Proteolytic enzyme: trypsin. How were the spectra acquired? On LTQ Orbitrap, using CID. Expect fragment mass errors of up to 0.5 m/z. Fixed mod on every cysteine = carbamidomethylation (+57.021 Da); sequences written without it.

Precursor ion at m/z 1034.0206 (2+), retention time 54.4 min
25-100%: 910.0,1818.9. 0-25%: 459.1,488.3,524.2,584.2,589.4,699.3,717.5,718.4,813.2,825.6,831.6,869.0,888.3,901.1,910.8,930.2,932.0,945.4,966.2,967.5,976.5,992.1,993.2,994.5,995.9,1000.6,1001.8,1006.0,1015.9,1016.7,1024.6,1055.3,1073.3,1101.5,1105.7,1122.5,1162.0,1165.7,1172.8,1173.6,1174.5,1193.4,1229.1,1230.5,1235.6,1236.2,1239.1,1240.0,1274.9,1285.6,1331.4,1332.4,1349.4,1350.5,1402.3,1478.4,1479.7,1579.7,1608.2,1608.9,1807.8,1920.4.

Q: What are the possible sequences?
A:
  TM(+15.99)PLEEDLQYLETDLLK: 0.99

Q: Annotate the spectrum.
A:
459.1 → b4
488.3 → y4
589.4 → y5
699.3 → b6-H2O
718.4 → y6
831.6 → y7
910.0 → y15++
945.4 → b8
976.5 → y8-H2O
994.5 → y8
1073.3 → b9
1122.5 → y9
1235.6 → y10
1331.4 → b11-H2O
1332.4 → b11-H2O isotope
1349.4 → b11
1350.5 → y11
1478.4 → b12
1479.7 → y12
1579.7 → b13
1608.9 → y13
1807.8 → b15
1818.9 → y15

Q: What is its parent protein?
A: Aspartate--tRNA ligase (aspS, A0ABY6HAA5, Acetobacterium wieringae), residues 455 to 471.

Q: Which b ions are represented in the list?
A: b4, b8, b9, b11, b12, b13 and b15.

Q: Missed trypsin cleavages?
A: Zero missed sites.